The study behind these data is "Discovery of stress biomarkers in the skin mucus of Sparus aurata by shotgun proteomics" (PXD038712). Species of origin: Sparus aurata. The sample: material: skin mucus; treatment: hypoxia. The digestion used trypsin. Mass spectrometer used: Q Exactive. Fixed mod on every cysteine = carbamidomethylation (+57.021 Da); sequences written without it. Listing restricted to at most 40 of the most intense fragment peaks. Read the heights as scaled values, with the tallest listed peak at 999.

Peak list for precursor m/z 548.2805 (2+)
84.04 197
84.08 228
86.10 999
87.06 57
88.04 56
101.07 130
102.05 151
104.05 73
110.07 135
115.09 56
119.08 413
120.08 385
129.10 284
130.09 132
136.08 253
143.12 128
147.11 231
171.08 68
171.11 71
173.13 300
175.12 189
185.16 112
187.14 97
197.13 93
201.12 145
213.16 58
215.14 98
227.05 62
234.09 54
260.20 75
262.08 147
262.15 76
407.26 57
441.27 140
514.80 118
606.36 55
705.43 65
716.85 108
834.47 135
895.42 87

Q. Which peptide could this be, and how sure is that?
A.
1) TCEVQAFLK	99%

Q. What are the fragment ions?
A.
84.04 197 imm(E-H2O)
84.08 228 imm(K-NH3)
86.10 999 imm(L/I)
87.06 57 none
88.04 56 none
101.07 130 imm(Q)
102.05 151 imm(E)
104.05 73 none
110.07 135 none
115.09 56 none
119.08 413 none
120.08 385 imm(F)
129.10 284 y1-H2O
130.09 132 y1-NH3
136.08 253 none
143.12 128 none
147.11 231 y1
171.08 68 none
171.11 71 none
173.13 300 none
175.12 189 none
185.16 112 none
187.14 97 none
197.13 93 none
201.12 145 none
213.16 58 none
215.14 98 none
227.05 62 none
234.09 54 a2
260.20 75 y2
262.08 147 b2
262.15 76 none
407.26 57 y3
441.27 140 none
514.80 118 none
606.36 55 y5
705.43 65 y6
716.85 108 none
834.47 135 y7
895.42 87 none

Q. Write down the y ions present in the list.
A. y1, y2, y3, y5, y6 and y7.